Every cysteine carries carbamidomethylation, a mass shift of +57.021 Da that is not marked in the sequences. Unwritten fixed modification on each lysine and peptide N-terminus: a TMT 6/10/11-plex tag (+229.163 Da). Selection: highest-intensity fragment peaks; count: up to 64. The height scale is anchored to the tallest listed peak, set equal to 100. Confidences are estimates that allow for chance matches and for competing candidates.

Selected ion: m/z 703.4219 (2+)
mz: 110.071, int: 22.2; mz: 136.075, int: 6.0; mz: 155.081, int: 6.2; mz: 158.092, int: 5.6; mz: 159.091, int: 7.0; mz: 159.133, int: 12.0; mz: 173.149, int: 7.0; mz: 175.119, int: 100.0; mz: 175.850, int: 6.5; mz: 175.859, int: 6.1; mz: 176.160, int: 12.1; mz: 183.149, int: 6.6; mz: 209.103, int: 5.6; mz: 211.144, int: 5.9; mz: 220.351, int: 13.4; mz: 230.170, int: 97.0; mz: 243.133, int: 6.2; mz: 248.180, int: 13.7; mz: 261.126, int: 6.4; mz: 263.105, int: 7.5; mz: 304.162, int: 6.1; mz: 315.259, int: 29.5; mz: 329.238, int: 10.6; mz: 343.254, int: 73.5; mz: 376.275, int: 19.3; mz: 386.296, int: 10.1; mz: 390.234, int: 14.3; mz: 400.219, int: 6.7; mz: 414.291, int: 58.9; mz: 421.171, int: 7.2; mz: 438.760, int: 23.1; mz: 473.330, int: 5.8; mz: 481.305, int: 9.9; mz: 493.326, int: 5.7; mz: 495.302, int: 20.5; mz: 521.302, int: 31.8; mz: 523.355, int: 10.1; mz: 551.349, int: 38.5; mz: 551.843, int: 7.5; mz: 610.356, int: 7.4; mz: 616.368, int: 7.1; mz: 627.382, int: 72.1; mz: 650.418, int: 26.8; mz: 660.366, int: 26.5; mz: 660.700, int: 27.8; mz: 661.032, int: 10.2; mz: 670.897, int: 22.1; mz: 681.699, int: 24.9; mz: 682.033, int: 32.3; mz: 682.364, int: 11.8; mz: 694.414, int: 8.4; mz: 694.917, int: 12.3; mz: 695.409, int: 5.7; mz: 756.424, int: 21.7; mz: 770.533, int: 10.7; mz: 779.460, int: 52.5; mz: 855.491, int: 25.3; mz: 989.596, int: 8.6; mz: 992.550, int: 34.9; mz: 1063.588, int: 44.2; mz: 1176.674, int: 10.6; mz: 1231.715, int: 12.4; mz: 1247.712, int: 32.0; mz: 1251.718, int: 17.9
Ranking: {"LAHVEPILER": 0.99}
Modifications: only the fixed ones; Elemental formula: C61[13C]4H109N16[15N]O17; Calculated monoisotopic mass: 1404.8292 Da; Error: +0.0 ppm; Share of listed intensity explained: 67%; From protein: CBS domain-containing protein (DQK91_06255, A0A6P1ZJS4); Stretches of unproven order: none
Fragment assignments:
ion	m/z
imm(H)	110.071
y1-NH3	158.092
y1	175.119
PI-CO internal	183.149
AH internal	209.103
PI internal	211.144
whole tag	230.170
LE internal	243.133
y2	304.162
a1	315.259
b1	343.254
a2	386.296
b5^2	390.234
y3-NH3	400.219
b2	414.291
b6^2	438.760
b7^2	495.302
a3	523.355
b3	551.349
b8^2	551.843
y5-NH3	610.356
b9^2	616.368
y5	627.382
b4	650.418
precursor-H2O^2	694.414
precursor-H2O^2+i	694.917
y6	756.424
b5	779.460
y7	855.491
b7	989.596
y8	992.550
y9	1063.588
b9	1231.715

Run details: The sample derives from Oceanidesulfovibrio marinus. Conditions of this sample: run type: fraction series; strain: CS1; material: cells. The enzyme used for digestion was trypsin. Data were collected with HCD fragmentation on Q Exactive Plus.